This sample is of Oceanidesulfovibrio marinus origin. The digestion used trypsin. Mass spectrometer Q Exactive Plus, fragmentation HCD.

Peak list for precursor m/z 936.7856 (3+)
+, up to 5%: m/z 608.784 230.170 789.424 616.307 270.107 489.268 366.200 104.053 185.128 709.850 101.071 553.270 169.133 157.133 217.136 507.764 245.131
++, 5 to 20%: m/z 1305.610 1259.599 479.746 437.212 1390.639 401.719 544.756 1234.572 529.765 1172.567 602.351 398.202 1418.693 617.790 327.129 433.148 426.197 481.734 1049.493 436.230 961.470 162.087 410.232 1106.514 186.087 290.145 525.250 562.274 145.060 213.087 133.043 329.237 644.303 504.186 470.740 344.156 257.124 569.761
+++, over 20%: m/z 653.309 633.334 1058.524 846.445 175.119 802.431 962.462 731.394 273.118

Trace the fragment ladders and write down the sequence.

In neutral form, the 3+ precursor at m/z 936.7856 has a mass of 2807.335 Da.

y series, C-terminal residue first, counted from water plus a proton (19.018):
y1 175.119: +156.101 = R
y2 290.145: +115.026 = D
y3 437.212: +147.067 = F
y5 633.334: +196.122 = tentatively P + V, order unknown
y? 789.424: +156.090 = tentatively R, or G + V, order unknown
y? 846.445: +57.021 = G
y? 961.470: +115.025 = D
y? 1058.524: +97.054 = P
y? 1172.567: +114.043 = N
y? 1259.599: +87.032 = S
y? 1390.639: +131.040 = M
Spacing between the final y ion and MH+: 1417.70 = unidentified residues

b series, read from the N-terminus, starting from a proton (1.007):
b1 329.237: +328.230 = V with the terminal +229.16
b2 489.268: +160.031 = C(+57.02)
b3 602.351: +113.083 = L/I
b4 731.394: +129.043 = E
b5 802.431: +71.037 = A
b6 962.462: +160.031 = C(+57.02)
b7 1049.493: +87.031 = S
b8 1106.514: +57.021 = G
b9 1234.572: +128.058 = Q
b10 1305.610: +71.038 = A
b11 1418.693: +113.083 = L/I

These steps get as far as (tmt)-VC(cam)LEAC(cam)SGQALMSNPDG<156.090><196.122>FDR, leaving the gaps open. Any L could be I.

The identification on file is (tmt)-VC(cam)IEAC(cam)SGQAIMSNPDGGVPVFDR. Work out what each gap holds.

GV accounts for the 156.090 gap (calc. 156.090).
PV accounts for the 196.122 gap (calc. 196.121).
Peptide mass: 2807.324 Da (calculated).

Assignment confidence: secure, 99%
Peak annotations: [(101.071, "Imm-Q"), (104.053, "Imm-M"), (133.043, "Imm-C(cam)"), (145.060, "SG internal"), (157.133, "AI-CO internal"), (175.119, "y1"), (185.128, "AI internal"), (186.087, "GQ internal"), (213.087, "PD internal"), (217.136, "IM-CO internal"), (230.170, "cleaved tag"), (245.131, "IM internal"), (257.124, "GQA internal"), (270.107, "PDG internal"), (273.118, "y2-NH3"), (290.145, "y2"), (327.129, "NPD internal"), (329.237, "b1"), (344.156, "SGQA internal"), (426.197, "PDGGV internal"), (433.148, "C(cam)SGQ internal"), (437.212, "y3"), (489.268, "b2"), (529.765, "y10 2+"), (602.351, "b3"), (616.307, "y5-NH3"), (633.334, "y5"), (731.394, "b4"), (789.424, "y7"), (802.431, "b5"), (846.445, "y8"), (961.470, "y9"), (962.462, "b6"), (1049.493, "b7"), (1058.524, "y10"), (1106.514, "b8"), (1172.567, "y11"), (1234.572, "b9"), (1259.599, "y12"), (1305.610, "b10"), (1390.639, "y13"), (1418.693, "b11")]